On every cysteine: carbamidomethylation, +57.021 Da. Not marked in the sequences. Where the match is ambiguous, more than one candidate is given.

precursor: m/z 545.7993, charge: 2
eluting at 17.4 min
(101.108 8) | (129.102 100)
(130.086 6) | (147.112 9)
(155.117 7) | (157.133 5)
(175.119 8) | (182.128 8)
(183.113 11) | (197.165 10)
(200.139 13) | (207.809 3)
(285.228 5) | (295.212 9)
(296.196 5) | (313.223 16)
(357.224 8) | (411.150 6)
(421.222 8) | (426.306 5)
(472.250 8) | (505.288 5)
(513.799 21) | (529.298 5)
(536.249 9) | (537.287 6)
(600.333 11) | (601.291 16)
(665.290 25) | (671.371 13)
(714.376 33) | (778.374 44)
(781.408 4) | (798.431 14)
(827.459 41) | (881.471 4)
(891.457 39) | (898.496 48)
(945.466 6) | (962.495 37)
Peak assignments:
* 175.119 = y1 +R
* 421.222 = y3 +M(ox)V
* 536.249 = y4 +D
* 665.290 = y5 +E
* 778.374 = y6 +L
* 891.457 = y7 +I
* 962.495 = y8 +A
* 200.139 = b2 +KA
* 313.223 = b3 +I
* 426.306 = b4 +L
* 357.224 = y3-CH4SO
* 472.250 = y4-CH4SO
* 601.291 = y5-CH4SO
* 714.376 = y6-CH4SO
* 827.459 = y7-CH4SO
* 898.496 = y8-CH4SO
* 945.466 = y8-NH3
* 182.128 = b2-H2O
* 183.113 = b2-NH3
* 295.212 = b3-H2O
* 296.196 = b3-NH3
* 101.108 = a1
* 285.228 = a3
* 513.799 = precursor-CH4SO^2+
* 537.287 = precursor-NH3^2+
Ranked matches:
1. KAILEDM(ox)VR	99%
PTMs: oxidation on M7; Error: -1.1 ppm; Explained intensity: 68%; Bonds covered: 7 of 8; Stretches of unproven order: M7-V8

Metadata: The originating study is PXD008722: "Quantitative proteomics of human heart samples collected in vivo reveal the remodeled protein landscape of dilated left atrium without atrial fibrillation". The biological source of the sample is Homo sapiens. Experimental condition: material: right atrium biopsy; clinical group: mitral valve regurgitation; fraction: 12. Proteolysis: trypsin. Acquisition: HCD on Q Exactive.